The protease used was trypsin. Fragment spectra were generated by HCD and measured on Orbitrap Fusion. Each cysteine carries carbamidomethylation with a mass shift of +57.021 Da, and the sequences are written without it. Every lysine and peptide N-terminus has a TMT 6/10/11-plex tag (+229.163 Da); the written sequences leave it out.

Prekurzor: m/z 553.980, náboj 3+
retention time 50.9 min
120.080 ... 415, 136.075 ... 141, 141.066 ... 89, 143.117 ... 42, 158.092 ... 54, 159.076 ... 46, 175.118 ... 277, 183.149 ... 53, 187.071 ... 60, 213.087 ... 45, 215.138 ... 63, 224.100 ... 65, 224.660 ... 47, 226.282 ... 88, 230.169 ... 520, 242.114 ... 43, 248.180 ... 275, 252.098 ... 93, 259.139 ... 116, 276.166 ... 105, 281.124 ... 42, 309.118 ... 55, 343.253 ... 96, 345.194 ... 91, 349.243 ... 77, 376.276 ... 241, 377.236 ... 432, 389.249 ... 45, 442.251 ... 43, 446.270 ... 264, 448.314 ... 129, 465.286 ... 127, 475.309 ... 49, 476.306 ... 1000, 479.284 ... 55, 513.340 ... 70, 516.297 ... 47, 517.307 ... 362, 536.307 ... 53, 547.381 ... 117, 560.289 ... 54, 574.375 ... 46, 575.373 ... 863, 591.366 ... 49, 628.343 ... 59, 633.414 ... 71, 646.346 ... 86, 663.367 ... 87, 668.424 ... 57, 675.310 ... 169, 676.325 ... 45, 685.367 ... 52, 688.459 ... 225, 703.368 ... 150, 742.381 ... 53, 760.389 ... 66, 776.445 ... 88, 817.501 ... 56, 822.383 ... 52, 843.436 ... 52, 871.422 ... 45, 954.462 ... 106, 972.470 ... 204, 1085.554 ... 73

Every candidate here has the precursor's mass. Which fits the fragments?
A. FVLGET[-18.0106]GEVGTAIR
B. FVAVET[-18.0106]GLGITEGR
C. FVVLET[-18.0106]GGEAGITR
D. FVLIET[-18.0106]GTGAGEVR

C: FVVLET[-18.0106]GGEAGITR. Counting the matched b and y ions gives 4 for A, 3 for B, 16 for C and 3 for D.

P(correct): 0.90
Marked peaks: [(175.118, "y1"), (276.166, "y2"), (389.249, "y3"), (446.270, "y4"), (517.307, "y5"), (646.346, "y6"), (703.368, "y7"), (760.389, "y8"), (843.436, "y9"), (972.470, "y10"), (1085.554, "y11"), (377.236, "b1"), (476.306, "b2"), (575.373, "b3"), (688.459, "b4"), (817.501, "b5"), (158.092, "y1-NH3"), (259.139, "y2-NH3"), (628.343, "y6-H2O"), (685.367, "y7-H2O"), (742.381, "y8-H2O"), (954.462, "y10-H2O"), (349.243, "a1"), (448.314, "a2"), (547.381, "a3"), (141.066, "int T[-18.0106]G"), (159.076, "int GE-CO"), (187.071, "int GE"), (213.087, "int ET[-18.0106]"), (215.138, "int IT"), (120.080, "Imm-F"), (230.169, "whole tag")]